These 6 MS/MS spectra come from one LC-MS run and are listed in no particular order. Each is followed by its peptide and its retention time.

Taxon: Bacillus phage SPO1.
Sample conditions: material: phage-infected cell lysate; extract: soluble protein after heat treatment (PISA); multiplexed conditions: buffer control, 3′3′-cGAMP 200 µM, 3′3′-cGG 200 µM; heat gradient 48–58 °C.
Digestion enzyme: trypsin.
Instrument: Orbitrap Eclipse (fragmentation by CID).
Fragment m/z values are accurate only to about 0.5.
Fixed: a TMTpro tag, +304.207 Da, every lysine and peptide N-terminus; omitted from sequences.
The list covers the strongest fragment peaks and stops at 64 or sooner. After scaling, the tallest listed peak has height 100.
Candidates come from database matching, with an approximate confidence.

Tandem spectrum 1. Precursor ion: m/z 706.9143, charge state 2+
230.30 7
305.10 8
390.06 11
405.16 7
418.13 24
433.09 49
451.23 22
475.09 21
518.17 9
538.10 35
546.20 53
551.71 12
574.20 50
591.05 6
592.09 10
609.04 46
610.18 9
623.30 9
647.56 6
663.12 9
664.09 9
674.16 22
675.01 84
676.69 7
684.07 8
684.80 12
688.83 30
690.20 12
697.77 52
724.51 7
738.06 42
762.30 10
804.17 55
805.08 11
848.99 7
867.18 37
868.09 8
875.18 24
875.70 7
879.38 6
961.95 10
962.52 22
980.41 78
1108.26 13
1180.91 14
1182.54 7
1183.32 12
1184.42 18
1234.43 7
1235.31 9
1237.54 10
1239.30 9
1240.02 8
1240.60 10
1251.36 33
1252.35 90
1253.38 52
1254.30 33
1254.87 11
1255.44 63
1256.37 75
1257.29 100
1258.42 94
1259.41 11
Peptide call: QLEEASK
Posterior probability: 0.99
Peaks accounted for:
230.30 7 none
305.10 8 none
390.06 11 none
405.16 7 a1
418.13 24 none
433.09 49 b1
451.23 22 y1
475.09 21 none
518.17 9 a2
538.10 35 y2
546.20 53 b2
551.71 12 none
574.20 50 none
591.05 6 y3-H2O
592.09 10 y3-NH3
609.04 46 y3
610.18 9 y3 13C
623.30 9 none
647.56 6 none
663.12 9 none
664.09 9 none
674.16 22 none
675.01 84 b3
676.69 7 none
684.07 8 none
684.80 12 none
688.83 30 none
690.20 12 none
697.77 52 prec-H2O(2+)
724.51 7 none
738.06 42 y4
762.30 10 none
804.17 55 b4
805.08 11 b4 13C
848.99 7 none
867.18 37 y5
868.09 8 y5 13C
875.18 24 b5
875.70 7 none
879.38 6 none
961.95 10 none
962.52 22 none
980.41 78 y6
1108.26 13 none
1180.91 14 none
1182.54 7 none
1183.32 12 none
1184.42 18 none
1234.43 7 none
1235.31 9 none
1237.54 10 none
1239.30 9 none
1240.02 8 none
1240.60 10 none
1251.36 33 none
1252.35 90 none
1253.38 52 none
1254.30 33 none
1254.87 11 none
1255.44 63 none
1256.37 75 none
1257.29 100 none
1258.42 94 none
1259.41 11 none
tR = 50.4 min

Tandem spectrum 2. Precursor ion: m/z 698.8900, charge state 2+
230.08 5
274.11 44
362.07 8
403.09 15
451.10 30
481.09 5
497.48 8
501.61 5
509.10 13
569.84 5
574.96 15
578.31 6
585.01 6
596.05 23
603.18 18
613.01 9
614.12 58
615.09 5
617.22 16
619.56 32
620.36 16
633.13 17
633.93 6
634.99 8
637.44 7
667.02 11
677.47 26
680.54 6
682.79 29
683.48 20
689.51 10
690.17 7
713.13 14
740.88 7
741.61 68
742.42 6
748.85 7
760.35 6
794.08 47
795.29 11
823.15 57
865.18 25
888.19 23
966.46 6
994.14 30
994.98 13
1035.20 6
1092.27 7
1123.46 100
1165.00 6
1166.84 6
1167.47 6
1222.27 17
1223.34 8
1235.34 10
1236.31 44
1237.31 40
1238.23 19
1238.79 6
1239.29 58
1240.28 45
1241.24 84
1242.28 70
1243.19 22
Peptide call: GFSVVAEEVR
Posterior probability: 0.99
Peaks accounted for:
230.08 5 none
274.11 44 y2
362.07 8 b1
403.09 15 y3
451.10 30 none
481.09 5 a2
497.48 8 none
501.61 5 none
509.10 13 b2
569.84 5 none
574.96 15 none
578.31 6 none
585.01 6 y5-H2O
596.05 23 b3
603.18 18 y5
613.01 9 none
614.12 58 none
615.09 5 none
617.22 16 none
619.56 32 none
620.36 16 none
633.13 17 none
633.93 6 none
634.99 8 none
637.44 7 none
667.02 11 a4
677.47 26 none
680.54 6 none
682.79 29 none
683.48 20 none
689.51 10 prec-H2O(2+)
690.17 7 none
713.13 14 none
740.88 7 none
741.61 68 none
742.42 6 none
748.85 7 none
760.35 6 none
794.08 47 b5
795.29 11 none
823.15 57 none
865.18 25 b6
888.19 23 y8
966.46 6 none
994.14 30 b7
994.98 13 b7 13C
1035.20 6 y9
1092.27 7 none
1123.46 100 b8
1165.00 6 none
1166.84 6 none
1167.47 6 none
1222.27 17 b9
1223.34 8 b9 13C
1235.34 10 none
1236.31 44 none
1237.31 40 none
1238.23 19 none
1238.79 6 none
1239.29 58 none
1240.28 45 none
1241.24 84 none
1242.28 70 none
1243.19 22 none
tR = 108.2 min

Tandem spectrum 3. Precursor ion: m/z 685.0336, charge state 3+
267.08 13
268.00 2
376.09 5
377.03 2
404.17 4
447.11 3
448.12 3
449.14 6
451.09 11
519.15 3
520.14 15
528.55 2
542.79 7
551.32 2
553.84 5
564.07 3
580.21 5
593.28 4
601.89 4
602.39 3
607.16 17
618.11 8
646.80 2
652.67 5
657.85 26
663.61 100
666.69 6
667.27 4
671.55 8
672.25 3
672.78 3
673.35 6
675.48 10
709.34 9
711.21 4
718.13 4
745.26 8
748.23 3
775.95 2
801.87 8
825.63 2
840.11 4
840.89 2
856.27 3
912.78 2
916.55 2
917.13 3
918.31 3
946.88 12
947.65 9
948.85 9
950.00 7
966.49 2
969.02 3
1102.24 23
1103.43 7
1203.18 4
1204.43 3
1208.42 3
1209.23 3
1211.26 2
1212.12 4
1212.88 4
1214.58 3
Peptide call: VVDQSNHEEM(ox)LK
Posterior probability: 0.99
Peaks accounted for:
267.08 13 none
268.00 2 none
376.09 5 a1
377.03 2 none
404.17 4 b1
447.11 3 none
448.12 3 none
449.14 6 none
451.09 11 y1
519.15 3 none
520.14 15 none
528.55 2 none
542.79 7 b7(2+)
551.32 2 none
553.84 5 y6(2+)
564.07 3 none
580.21 5 none
593.28 4 none
601.89 4 none
602.39 3 none
607.16 17 b8(2+)
618.11 8 b3
646.80 2 none
652.67 5 none
657.85 26 none
663.61 100 b9-NH3(2+)
666.69 6 none
667.27 4 none
671.55 8 b9(2+)
672.25 3 none
672.78 3 none
673.35 6 none
675.48 10 none
709.34 9 y9-H2O(2+)
711.21 4 y3
718.13 4 none
745.26 8 b10(2+)
748.23 3 none
775.95 2 y10(2+)
801.87 8 b11(2+)
825.63 2 none
840.11 4 none
840.89 2 none
856.27 3 none
912.78 2 none
916.55 2 none
917.13 3 none
918.31 3 none
946.88 12 none
947.65 9 none
948.85 9 none
950.00 7 none
966.49 2 none
969.02 3 none
1102.24 23 none
1103.43 7 none
1203.18 4 none
1204.43 3 none
1208.42 3 none
1209.23 3 none
1211.26 2 none
1212.12 4 none
1212.88 4 none
1214.58 3 none
tR = 59.9 min

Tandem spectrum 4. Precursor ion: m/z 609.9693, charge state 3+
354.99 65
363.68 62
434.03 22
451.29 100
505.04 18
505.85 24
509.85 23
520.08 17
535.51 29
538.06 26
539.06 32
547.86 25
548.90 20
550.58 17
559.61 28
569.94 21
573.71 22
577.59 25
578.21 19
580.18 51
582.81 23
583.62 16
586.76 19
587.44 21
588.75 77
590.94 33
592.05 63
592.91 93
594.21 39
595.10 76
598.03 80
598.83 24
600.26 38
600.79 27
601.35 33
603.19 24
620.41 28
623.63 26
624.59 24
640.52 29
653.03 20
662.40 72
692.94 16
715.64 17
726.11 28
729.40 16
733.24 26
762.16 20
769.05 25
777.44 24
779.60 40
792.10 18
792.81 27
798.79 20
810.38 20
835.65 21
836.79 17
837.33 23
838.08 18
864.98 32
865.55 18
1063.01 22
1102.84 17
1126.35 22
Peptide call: AEFGTYEHEWVR
Posterior probability: 0.90
Peaks accounted for:
354.99 65 none
363.68 62 y5(2+)
434.03 22 none
451.29 100 none
505.04 18 none
505.85 24 none
509.85 23 y7(2+)
520.08 17 none
535.51 29 none
538.06 26 none
539.06 32 none
547.86 25 none
548.90 20 none
550.58 17 none
559.61 28 none
569.94 21 none
573.71 22 none
577.59 25 none
578.21 19 none
580.18 51 none
582.81 23 none
583.62 16 none
586.76 19 none
587.44 21 none
588.75 77 y9(2+)
590.94 33 none
592.05 63 none
592.91 93 none
594.21 39 none
595.10 76 none
598.03 80 none
598.83 24 none
600.26 38 none
600.79 27 none
601.35 33 none
603.19 24 none
620.41 28 b8(2+)
623.63 26 none
624.59 24 none
640.52 29 none
653.03 20 none
662.40 72 y10(2+)
692.94 16 none
715.64 17 none
726.11 28 none
729.40 16 none
733.24 26 none
762.16 20 none
769.05 25 b10-H2O(2+)
777.44 24 none
779.60 40 none
792.10 18 none
792.81 27 none
798.79 20 none
810.38 20 b5
835.65 21 none
836.79 17 none
837.33 23 none
838.08 18 none
864.98 32 none
865.55 18 none
1063.01 22 none
1102.84 17 none
1126.35 22 none
tR = 103.0 min

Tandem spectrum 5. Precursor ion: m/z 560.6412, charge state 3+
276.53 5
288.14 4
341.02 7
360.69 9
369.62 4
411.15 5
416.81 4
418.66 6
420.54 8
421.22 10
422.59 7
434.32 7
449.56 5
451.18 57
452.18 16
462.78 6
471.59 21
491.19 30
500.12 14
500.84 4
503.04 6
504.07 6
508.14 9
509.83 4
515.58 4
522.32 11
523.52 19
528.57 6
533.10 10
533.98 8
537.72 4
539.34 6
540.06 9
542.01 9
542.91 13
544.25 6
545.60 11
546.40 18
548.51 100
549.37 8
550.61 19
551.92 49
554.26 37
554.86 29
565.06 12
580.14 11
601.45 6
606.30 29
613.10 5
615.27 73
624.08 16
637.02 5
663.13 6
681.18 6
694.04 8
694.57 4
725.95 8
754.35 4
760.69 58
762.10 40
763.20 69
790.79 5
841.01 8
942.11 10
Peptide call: FLEM(ox)TGETK
Posterior probability: 0.99
Peaks accounted for:
276.53 5 none
288.14 4 none
341.02 7 none
360.69 9 y4-H2O(2+)
369.62 4 y4(2+)
411.15 5 none
416.81 4 none
418.66 6 none
420.54 8 none
421.22 10 b4(2+)
422.59 7 none
434.32 7 none
449.56 5 none
451.18 57 y1
452.18 16 none
462.78 6 none
471.59 21 b5(2+)
491.19 30 b6-H2O(2+)
500.12 14 b6(2+)
500.84 4 none
503.04 6 none
504.07 6 none
508.14 9 none
509.83 4 none
515.58 4 none
522.32 11 none
523.52 19 none
528.57 6 none
533.10 10 none
533.98 8 none
537.72 4 none
539.34 6 none
540.06 9 none
542.01 9 none
542.91 13 none
544.25 6 none
545.60 11 none
546.40 18 none
548.51 100 none
549.37 8 none
550.61 19 none
551.92 49 y2
554.26 37 none
554.86 29 prec-H2O(3+)
565.06 12 b2 or b7(2+)
580.14 11 none
601.45 6 none
606.30 29 none
613.10 5 none
615.27 73 b8(2+) or y8(2+)
624.08 16 none
637.02 5 none
663.13 6 y3-H2O
681.18 6 y3
694.04 8 b3
694.57 4 none
725.95 8 none
754.35 4 none
760.69 58 none
762.10 40 none
763.20 69 none
790.79 5 none
841.01 8 none
942.11 10 none
tR = 101.4 min

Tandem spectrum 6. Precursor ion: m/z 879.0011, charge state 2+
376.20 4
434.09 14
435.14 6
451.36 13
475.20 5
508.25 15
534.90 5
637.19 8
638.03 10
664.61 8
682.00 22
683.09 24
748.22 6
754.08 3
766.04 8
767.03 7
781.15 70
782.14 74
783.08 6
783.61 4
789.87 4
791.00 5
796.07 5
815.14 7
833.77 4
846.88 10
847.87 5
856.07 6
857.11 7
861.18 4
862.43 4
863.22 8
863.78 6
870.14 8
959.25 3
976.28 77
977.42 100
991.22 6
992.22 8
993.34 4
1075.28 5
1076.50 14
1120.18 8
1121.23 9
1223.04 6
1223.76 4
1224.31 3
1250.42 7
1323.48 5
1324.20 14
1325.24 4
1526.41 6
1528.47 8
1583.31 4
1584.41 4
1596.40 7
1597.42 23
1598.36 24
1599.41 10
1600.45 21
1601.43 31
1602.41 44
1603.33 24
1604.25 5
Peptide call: ETFVPLEEGK
Posterior probability: 0.99
Peaks accounted for:
376.20 4 none
434.09 14 b1
435.14 6 none
451.36 13 y1
475.20 5 none
508.25 15 y2
534.90 5 b2
637.19 8 y3
638.03 10 none
664.61 8 none
682.00 22 b3
683.09 24 none
748.22 6 y4-H2O
754.08 3 none
766.04 8 y4
767.03 7 none
781.15 70 b4
782.14 74 none
783.08 6 none
783.61 4 none
789.87 4 none
791.00 5 none
796.07 5 none
815.14 7 none
833.77 4 none
846.88 10 none
847.87 5 none
856.07 6 none
857.11 7 none
861.18 4 none
862.43 4 none
863.22 8 none
863.78 6 none
870.14 8 none
959.25 3 y6-NH3
976.28 77 y6
977.42 100 none
991.22 6 b6
992.22 8 none
993.34 4 none
1075.28 5 y7
1076.50 14 none
1120.18 8 b7
1121.23 9 none
1223.04 6 none
1223.76 4 none
1224.31 3 none
1250.42 7 none
1323.48 5 y9
1324.20 14 none
1325.24 4 none
1526.41 6 none
1528.47 8 none
1583.31 4 none
1584.41 4 none
1596.40 7 none
1597.42 23 none
1598.36 24 none
1599.41 10 none
1600.45 21 none
1601.43 31 none
1602.41 44 none
1603.33 24 none
1604.25 5 none
tR = 125.4 min